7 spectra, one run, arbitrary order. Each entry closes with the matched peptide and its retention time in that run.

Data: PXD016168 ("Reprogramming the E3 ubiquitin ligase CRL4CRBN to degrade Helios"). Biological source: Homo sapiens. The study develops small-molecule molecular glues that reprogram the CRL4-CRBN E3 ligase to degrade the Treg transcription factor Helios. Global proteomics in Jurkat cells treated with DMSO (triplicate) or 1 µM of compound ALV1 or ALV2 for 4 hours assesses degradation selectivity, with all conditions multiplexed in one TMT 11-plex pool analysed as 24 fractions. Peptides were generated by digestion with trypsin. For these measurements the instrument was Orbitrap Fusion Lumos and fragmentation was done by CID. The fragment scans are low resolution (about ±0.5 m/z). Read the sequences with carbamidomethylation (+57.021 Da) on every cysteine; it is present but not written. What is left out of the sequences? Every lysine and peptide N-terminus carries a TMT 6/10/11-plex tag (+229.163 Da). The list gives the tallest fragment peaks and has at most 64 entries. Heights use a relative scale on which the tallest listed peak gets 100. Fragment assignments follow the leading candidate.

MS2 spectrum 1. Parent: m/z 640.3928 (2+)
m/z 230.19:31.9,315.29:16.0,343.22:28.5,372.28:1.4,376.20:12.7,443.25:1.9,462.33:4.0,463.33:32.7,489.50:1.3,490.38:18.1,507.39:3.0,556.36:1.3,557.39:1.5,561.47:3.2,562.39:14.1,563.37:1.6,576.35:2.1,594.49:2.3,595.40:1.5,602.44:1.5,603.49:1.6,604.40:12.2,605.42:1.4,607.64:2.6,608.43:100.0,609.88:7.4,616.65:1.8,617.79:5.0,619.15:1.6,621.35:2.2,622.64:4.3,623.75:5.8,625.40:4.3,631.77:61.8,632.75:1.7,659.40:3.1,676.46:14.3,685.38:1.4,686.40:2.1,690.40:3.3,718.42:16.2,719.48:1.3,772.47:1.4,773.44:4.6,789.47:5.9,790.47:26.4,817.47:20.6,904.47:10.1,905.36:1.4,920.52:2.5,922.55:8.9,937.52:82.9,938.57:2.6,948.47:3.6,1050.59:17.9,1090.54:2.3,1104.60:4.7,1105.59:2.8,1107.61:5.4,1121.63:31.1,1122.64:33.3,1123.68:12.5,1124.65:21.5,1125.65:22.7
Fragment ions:
- 376.20: y1
- 463.33: y2
- 562.39: y3
- 676.46: y4
- 790.47: y5
- 937.52: y6
- 343.22: b1
- 490.38: b2
- 604.40: b3
- 718.42: b4
- 817.47: b5
- 904.47: b6
- 659.40: y4-NH3
- 772.47: y5-H2O
- 773.44: y5-NH3
- 920.52: y6-NH3
- 315.29: a1
- 462.33: a2
- 576.35: a3
- 690.40: a4
- 789.47: a5
- 631.77: parent-H2O^2+
- 563.37: y3 M+1
- 605.42: b3 M+1
- 719.48: b4 M+1
- 905.36: b6 M+1
- 938.57: y6 M+1
Best match: IFNNVSK - 99%
Retention time: 78.2 min

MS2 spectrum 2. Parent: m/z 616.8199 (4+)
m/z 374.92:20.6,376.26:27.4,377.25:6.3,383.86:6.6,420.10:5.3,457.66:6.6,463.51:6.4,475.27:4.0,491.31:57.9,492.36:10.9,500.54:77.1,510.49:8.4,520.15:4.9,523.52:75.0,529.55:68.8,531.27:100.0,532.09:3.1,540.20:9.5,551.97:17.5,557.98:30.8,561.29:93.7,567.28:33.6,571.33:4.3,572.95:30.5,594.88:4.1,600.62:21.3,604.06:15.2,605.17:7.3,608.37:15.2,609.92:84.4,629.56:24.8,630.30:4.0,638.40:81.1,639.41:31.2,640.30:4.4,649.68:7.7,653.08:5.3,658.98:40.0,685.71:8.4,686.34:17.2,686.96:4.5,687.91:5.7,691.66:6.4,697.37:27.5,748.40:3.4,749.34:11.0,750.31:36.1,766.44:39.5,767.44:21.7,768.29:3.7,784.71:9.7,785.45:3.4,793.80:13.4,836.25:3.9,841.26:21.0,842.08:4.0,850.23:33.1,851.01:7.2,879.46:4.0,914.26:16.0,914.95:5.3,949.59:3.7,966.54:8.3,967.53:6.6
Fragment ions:
- 376.26: y1
- 491.31: y2
- 638.40: y3
- 766.44: y4
- 879.46: y5
- 966.54: y6
- 630.30: b3
- 510.49: b6^2+
- 629.56: b8^2+
- 685.71: b9^2+
- 750.31: b10^2+
- 500.54: b10^3+
- 793.80: b11^2+
- 529.55: b11^3+
- 850.23: b12^2+
- 567.28: b12^3+
- 914.26: b13^2+
- 609.92: b13^3+
- 658.98: b14^3+
- 748.40: y4-H2O
- 377.25: y1 M+1
- 492.36: y2 M+1
- 639.41: y3 M+1
- 767.44: y4 M+1
- 967.53: y6 M+1
Best match: ERDEMETHLQSLQFDK - 99%
Retention time: 84.6 min

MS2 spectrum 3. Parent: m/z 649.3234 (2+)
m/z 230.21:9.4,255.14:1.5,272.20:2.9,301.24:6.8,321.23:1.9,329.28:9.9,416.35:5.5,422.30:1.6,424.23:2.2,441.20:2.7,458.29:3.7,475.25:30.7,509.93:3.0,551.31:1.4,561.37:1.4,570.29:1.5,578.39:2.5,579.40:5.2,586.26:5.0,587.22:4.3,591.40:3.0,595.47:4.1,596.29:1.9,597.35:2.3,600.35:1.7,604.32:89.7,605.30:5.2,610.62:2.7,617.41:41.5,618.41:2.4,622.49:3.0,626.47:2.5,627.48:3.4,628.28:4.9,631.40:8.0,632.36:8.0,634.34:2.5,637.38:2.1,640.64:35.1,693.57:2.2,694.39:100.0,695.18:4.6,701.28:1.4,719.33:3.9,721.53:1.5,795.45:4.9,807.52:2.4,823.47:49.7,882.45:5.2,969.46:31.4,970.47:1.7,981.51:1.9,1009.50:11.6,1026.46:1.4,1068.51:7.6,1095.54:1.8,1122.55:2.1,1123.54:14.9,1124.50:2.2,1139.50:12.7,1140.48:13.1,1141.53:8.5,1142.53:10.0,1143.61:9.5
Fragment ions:
- 475.25: y3
- 604.32: y4
- 719.33: y5
- 882.45: y6
- 969.46: y7
- 329.28: b1
- 416.35: b2
- 579.40: b3
- 694.39: b4
- 823.47: b5
- 1009.50: b6
- 1123.54: b7
- 272.20: y2-NH3
- 458.29: y3-NH3
- 586.26: y4-H2O
- 561.37: b3-H2O
- 301.24: a1
- 795.45: a5
- 640.64: parent-H2O^2+
- 605.30: y4 M+1
- 970.47: y7 M+1
- 1124.50: b7 M+1
Best match: VSYDEWNR - 99%
Retention time: 48.3 min

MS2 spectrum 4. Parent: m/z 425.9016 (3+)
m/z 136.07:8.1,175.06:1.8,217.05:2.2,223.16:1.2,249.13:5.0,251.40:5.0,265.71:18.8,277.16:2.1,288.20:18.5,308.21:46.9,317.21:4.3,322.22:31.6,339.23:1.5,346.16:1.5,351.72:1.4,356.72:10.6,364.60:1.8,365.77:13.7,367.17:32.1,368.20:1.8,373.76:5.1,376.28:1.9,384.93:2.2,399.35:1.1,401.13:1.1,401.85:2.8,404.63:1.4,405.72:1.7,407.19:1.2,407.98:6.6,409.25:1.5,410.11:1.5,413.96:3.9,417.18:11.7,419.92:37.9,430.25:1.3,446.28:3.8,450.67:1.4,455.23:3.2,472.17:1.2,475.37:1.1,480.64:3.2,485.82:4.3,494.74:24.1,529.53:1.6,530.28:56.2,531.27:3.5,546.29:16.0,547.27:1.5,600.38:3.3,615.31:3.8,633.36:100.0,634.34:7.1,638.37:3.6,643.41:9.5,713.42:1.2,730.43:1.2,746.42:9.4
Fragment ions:
- 288.20: y2
- 417.18: y3
- 546.29: y4
- 633.36: y5
- 317.21: y5^2+
- 746.42: y6
- 373.76: y6^2+
- 455.23: y7^2+
- 367.17: b1
- 530.28: b2
- 265.71: b2^2+
- 643.41: b3
- 322.22: b3^2+
- 730.43: b4
- 365.77: b4^2+
- 494.74: b6^2+
- 308.21: y5-H2O^2+
- 446.28: y7-H2O^2+
- 356.72: b4-H2O^2+
- 485.82: b6-H2O^2+
- 419.92: parent-H2O^3+
- 136.07: immonium Y
- 368.20: b1 M+1
- 531.27: b2 M+1
- 547.27: y4 M+1
- 634.34: y5 M+1
Best match: HYLSEELR - 99%
Retention time: 35.4 min

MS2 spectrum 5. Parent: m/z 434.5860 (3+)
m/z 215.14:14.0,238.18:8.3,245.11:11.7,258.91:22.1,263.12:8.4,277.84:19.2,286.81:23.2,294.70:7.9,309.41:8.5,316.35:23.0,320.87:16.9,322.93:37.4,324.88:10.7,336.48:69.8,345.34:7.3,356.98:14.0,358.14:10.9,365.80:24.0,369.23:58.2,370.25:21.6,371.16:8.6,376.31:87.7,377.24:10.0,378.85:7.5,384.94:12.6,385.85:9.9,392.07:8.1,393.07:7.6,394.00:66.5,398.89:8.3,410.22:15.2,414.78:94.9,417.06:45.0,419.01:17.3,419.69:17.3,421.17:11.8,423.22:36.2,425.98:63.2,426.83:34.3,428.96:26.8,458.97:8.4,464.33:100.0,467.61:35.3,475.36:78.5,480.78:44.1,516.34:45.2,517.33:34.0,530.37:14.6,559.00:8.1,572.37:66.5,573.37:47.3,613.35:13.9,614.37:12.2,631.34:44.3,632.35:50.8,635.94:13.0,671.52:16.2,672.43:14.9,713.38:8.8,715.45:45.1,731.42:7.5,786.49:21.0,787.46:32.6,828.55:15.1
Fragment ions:
- 369.23: y3
- 516.34: y4
- 258.91: y4^2+
- 631.34: y5
- 316.35: y5^2+
- 365.80: y6^2+
- 572.37: b3
- 671.52: b4
- 336.48: b4^2+
- 786.49: b5
- 394.00: b5^2+
- 467.61: b6^2+
- 384.94: b5-H2O^2+
Best match: ITQVDFPPR - 99%
Retention time: 97.5 min

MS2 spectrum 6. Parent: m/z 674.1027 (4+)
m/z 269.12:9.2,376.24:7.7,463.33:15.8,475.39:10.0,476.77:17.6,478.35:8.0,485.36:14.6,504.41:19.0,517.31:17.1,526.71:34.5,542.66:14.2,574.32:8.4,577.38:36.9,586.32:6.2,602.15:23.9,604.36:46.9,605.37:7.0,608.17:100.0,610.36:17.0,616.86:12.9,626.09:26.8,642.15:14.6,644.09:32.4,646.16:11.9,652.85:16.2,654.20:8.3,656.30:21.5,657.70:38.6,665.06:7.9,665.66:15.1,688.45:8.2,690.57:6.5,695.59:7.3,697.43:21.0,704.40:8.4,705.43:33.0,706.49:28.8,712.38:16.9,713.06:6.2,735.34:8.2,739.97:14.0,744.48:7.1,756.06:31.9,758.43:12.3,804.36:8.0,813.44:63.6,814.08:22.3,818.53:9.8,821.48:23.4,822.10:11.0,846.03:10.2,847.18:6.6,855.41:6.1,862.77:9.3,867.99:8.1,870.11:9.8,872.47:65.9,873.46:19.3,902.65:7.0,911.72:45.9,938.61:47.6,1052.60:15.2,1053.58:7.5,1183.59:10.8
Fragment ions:
- 376.24: y1
- 463.33: y2
- 577.38: y3
- 705.43: y4
- 818.53: y5
- 478.35: y6^2+
- 1052.60: y7
- 644.09: y9^2+
- 712.38: y10^2+
- 475.39: y10^3+
- 756.06: y11^2+
- 504.41: y11^3+
- 813.44: y12^2+
- 542.66: y12^3+
- 911.72: y14^2+
- 608.17: y14^3+
- 646.16: y15^3+
- 665.06: y16^3+
- 697.43: y17^3+
- 517.31: b3
- 604.36: b4
- 758.43: b6
- 872.47: b7
- 1183.59: b10
- 704.40: b12^2+
- 739.97: b13^2+
- 821.48: b14^2+
- 870.11: b15^2+
- 938.61: b16^2+
- 744.48: b19^3+
- 688.45: y4-NH3
- 902.65: y14-H2O^2+
- 586.32: b4-H2O
- 855.41: b7-NH3
- 695.59: b12-H2O^2+
- 605.37: b4 M+1
- 873.46: b7 M+1
- 1053.58: y7 M+1
Best match: MGVSPGNPVDSHAYPHIQNSK - 99%
Retention time: 66.0 min

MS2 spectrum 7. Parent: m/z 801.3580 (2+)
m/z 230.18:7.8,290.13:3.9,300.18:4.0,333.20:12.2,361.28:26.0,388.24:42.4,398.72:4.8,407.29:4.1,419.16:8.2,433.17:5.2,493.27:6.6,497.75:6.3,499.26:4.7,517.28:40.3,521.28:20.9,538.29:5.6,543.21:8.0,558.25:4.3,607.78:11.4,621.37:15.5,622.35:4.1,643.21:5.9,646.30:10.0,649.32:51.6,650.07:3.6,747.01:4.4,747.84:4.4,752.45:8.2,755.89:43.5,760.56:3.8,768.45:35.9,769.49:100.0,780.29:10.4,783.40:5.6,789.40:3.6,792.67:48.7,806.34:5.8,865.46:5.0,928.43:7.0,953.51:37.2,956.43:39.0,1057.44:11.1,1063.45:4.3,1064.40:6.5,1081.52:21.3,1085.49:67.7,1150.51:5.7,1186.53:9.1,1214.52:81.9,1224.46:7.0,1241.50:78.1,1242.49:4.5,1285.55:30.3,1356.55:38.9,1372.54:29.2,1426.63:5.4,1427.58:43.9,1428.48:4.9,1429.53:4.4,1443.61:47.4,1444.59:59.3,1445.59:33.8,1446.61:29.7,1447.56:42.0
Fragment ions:
- 388.24: y4
- 517.28: y5
- 646.30: y6
- 806.34: y7
- 953.51: y8
- 1081.52: y9
- 1241.50: y10
- 361.28: b1
- 521.28: b2
- 649.32: b3
- 956.43: b5
- 1085.49: b6
- 1214.52: b7
- 1285.55: b8
- 1356.55: b9
- 1427.58: b10
- 300.18: y3-NH3
- 499.26: y5-H2O
- 789.40: y7-NH3
- 1063.45: y9-H2O
- 1064.40: y9-NH3
- 1224.46: y10-NH3
- 333.20: a1
- 493.27: a2
- 621.37: a3
- 768.45: a4
- 928.43: a5
- 1057.44: a6
- 1186.53: a7
- 792.67: parent-H2O^2+
- 1242.49: y10 M+1
- 1428.48: b10 M+1
Best match: MCQFCEEAAAR - 99%
Retention time: 46.8 min